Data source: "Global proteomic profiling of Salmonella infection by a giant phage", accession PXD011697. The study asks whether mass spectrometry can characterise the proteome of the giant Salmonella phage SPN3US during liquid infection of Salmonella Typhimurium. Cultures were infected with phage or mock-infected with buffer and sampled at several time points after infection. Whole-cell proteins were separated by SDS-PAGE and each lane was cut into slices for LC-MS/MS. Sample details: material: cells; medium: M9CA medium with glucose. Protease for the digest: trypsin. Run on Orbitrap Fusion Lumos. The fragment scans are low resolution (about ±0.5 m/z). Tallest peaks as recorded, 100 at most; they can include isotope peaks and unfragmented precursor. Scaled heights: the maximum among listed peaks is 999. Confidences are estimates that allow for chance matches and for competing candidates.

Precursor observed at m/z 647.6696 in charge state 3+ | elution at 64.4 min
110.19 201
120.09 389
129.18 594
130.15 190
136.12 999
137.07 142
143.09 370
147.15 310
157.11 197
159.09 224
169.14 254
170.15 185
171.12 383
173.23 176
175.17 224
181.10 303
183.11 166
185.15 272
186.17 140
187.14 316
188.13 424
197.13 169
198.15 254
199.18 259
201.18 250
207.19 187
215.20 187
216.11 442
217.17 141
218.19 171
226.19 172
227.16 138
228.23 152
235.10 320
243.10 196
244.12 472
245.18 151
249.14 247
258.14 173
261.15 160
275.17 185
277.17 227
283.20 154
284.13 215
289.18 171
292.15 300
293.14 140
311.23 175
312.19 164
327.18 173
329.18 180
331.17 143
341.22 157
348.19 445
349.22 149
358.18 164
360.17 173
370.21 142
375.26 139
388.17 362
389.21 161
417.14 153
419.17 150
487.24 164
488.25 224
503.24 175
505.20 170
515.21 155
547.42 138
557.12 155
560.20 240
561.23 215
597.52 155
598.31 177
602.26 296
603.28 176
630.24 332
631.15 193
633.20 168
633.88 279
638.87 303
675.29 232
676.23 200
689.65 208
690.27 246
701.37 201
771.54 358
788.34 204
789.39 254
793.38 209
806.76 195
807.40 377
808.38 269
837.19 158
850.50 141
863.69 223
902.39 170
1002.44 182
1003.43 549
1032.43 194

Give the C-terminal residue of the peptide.
K (lysine).

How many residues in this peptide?
The peptide has 18 residues.

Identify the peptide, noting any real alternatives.
NTLAYLAYSDKVVDGSPK 99%

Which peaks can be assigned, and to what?
136.12: Y immonium | 147.15: y1 | 188.13: a2 | 216.11: b2 | 244.12: y2 | 329.18: b3 | 331.17: y3 | 370.21: y4-18 | 388.17: y4 | 503.24: y5 | 602.26: y6 | 633.20: y12^2 | 701.37: y7 | 771.54: y14^2 | 807.40: y15^2 | 863.69: y16^2

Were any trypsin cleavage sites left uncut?
Yes; the enzyme missed 1, after K11.

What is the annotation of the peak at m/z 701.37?
m/z 701.37 is assigned as y7, that is, the last 7 residues (VVDGSPK), charge 1+.

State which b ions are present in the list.
b2 and b3.

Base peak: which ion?
At m/z 136.12: Y immonium, corresponding to the immonium ion of tyrosine.